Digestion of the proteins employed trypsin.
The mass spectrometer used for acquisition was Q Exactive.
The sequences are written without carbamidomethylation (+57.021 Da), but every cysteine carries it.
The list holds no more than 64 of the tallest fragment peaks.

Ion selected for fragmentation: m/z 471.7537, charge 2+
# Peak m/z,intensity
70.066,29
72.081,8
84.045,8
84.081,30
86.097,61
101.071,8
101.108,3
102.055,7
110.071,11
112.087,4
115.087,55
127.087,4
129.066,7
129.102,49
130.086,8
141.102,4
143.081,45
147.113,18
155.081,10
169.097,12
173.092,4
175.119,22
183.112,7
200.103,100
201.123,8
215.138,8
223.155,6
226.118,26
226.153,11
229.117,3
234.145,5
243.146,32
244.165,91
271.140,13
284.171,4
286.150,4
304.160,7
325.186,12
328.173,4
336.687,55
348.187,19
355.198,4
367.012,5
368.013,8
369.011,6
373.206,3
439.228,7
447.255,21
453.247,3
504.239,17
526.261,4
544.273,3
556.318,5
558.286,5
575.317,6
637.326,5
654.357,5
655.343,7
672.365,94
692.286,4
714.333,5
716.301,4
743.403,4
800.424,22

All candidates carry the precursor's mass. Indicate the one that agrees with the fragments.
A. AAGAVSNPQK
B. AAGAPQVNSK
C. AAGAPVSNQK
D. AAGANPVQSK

B (AAGAPQVNSK).

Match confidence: confident, 99%
Ions assigned: Imm-P (70.066) | Imm-V (72.081) | Imm-Q-NH3 (84.045) | Imm-K-NH3 (84.081) | Imm-Q (101.071) | Imm-K (101.108) | a2 (115.087) | int(AG) (129.066) | y1-H2O (129.102) | y1-NH3 (130.086) | int(AP-CO) (141.102) | b2 (143.081) | y1 (147.113) | int(AP) (169.097) | b3 (200.103) | int(PQ) (226.118) | y2 (234.145) | a4 (243.146) | b4 (271.140) | int(PQV) (325.186) | y6-NH3^2 (328.173) | y6^2 (336.687) | y3 (348.187) | int(PQVN) (439.228) | y4 (447.255) | int(PQVNS) (526.261) | y5-NH3 (558.286) | y5 (575.317) | y6-H2O (654.357) | y6-NH3 (655.343) | y6 (672.365) | y7 (743.403) | y8 (800.424)